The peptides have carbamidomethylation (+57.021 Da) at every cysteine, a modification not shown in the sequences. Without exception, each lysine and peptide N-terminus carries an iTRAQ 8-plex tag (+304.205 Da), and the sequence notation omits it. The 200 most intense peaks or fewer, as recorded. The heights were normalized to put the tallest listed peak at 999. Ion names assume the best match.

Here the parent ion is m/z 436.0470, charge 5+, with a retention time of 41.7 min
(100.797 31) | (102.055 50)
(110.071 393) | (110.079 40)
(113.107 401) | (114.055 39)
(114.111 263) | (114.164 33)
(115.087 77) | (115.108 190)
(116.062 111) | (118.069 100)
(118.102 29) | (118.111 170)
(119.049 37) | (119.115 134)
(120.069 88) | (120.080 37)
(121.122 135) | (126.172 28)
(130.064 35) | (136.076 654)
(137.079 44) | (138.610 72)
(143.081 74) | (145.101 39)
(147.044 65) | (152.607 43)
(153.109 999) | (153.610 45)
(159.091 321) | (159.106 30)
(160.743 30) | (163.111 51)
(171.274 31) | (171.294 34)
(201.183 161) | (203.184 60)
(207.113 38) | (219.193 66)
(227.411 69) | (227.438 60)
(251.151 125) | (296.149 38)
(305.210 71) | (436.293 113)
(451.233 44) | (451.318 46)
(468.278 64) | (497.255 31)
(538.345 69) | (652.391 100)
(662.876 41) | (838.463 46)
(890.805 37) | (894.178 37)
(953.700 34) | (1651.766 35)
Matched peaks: [(451.318, "y1 +K"), (538.345, "y2 +S"), (652.391, "y3 +N"), (838.463, "y4 +W"), (662.876, "y8^2"), (468.278, "b1 +Y"), (115.087, "internal-AA-CO"), (143.081, "internal-AA"), (251.151, "internal-LH"), (102.055, "immonium E"), (110.071, "immonium H"), (136.076, "immonium Y"), (159.091, "immonium W"), (305.210, "tag ion"), (113.107, "reporter ion"), (114.111, "reporter ion"), (115.108, "reporter ion"), (118.102, "reporter ion"), (118.111, "reporter ion"), (119.115, "reporter ion"), (121.122, "reporter ion"), (137.079, "immonium Y M+1")]
Leading candidate: YAAELHLVHWNSK
ID confidence: near certain, 99%
Modifications: only the fixed ones; Precursor mass error: -2.9 ppm; Cleavages seen: 6 of 12; Measured neutral mass: 2175.199 Da; Order taken from the database: A2-L5, H6-H9

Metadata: Organism of origin: Capra hircus. Experimental condition: strain: Anhui white goat; material: ovary; itraq mix: prepubertal and pubertal ovaries. Proteins were proteolysed with trypsin. Instrument | Q Exactive HF.